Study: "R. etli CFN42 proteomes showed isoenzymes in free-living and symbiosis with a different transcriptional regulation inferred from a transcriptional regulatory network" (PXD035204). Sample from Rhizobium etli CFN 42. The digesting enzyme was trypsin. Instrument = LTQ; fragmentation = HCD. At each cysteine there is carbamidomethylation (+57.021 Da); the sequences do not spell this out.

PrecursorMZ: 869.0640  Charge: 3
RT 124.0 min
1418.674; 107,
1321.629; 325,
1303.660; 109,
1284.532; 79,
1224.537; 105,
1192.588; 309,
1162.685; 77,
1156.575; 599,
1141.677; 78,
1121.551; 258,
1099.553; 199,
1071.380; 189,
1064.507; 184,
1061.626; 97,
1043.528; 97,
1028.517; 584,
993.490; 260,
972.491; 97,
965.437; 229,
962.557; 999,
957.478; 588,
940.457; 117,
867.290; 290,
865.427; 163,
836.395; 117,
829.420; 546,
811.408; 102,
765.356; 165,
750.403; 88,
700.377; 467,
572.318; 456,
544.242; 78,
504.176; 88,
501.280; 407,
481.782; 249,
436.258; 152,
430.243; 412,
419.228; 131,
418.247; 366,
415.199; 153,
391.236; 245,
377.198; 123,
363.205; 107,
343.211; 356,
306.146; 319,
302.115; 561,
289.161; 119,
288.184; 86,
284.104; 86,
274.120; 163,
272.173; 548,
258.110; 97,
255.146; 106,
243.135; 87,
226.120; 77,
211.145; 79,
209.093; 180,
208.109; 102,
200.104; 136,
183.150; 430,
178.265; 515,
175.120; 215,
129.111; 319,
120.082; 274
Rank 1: QPPLPSGM[Oxidation]DTM[Oxidation]DFGAAQEQAASAPR, 99%
Modifications: oxidation on M8 and oxidation on M11
Formula: C108H169N31O40S2
Monoisotopic mass: 2604.1585 Da
Mass error: +4.5 ppm
Explained intensity: 54%
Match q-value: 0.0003
Source protein: Monophenol monooxygenase protein (RHE_PD00076, Q8KIL0)
Position in protein: 476-500
Protein's organism: Rhizobium etli
Annotated peaks:
* 1156.575 = y12
* 957.478 = y9
* 1028.517 = y10
* 272.173 = y2
* 829.420 = y8
* 700.377 = y7
* 572.318 = y6
* 183.150 = internal PL-CO
* 430.243 = y4
* 501.280 = y5
* 418.247 = b4-H2O
* 343.211 = y3
* 306.146 = b3-NH3
* 120.082 = imm. F
* 175.120 = y1
* 1099.553 = y11
* 209.093 = b2-NH3
* 436.258 = b4
* 200.104 = internal AQ
* 419.228 = b4-NH3
* 940.457 = y9-NH3
* 1418.674 = y14
* 255.146 = y2-NH3
* 811.408 = y8-H2O
* 208.109 = b2-H2O
* 258.110 = internal QE
* 504.176 = internal PSGM[Oxidation]D
* 211.145 = internal PL
* 1284.532 = b12-H2O
* 226.120 = b2